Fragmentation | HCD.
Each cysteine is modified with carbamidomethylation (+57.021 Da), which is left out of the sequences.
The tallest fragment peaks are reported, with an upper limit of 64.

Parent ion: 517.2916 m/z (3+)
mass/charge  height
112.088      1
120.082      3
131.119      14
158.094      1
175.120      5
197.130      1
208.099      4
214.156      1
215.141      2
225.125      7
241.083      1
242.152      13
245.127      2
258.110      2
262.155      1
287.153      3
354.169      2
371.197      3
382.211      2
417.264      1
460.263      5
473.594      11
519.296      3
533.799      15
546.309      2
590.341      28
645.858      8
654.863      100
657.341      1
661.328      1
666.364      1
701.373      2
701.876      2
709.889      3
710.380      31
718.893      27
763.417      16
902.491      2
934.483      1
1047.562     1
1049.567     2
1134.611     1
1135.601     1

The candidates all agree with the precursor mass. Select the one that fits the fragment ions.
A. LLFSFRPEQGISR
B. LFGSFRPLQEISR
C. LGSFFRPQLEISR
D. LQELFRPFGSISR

The answer is LQELFRPFGSISR, option D. The matched b and y ions number 3 for A, 3 for B, 3 for C and 13 for D.

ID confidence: 99%
Fragment ions:
112.088  imm(R-NH3)
120.082  imm(F)
158.094  y1-NH3
175.120  y1
214.156  a2
225.125  b2-NH3
242.152  b2
245.127  y2-NH3
258.110  int. QE
262.155  y2
354.169  b3-NH3
371.197  b3
382.211  y7(2+)
417.264  int. LFR
460.263  y8(2+)
519.296  y5
533.799  y9(2+)
546.309  int. ELFR
590.341  y10(2+)
645.858  y11-H2O(2+)
654.863  y11(2+)
666.364  y6
709.889  y12-H2O(2+)
710.380  y12-NH3(2+)
718.893  y12(2+)
763.417  y7
902.491  y8-NH3
1049.567  y9-NH3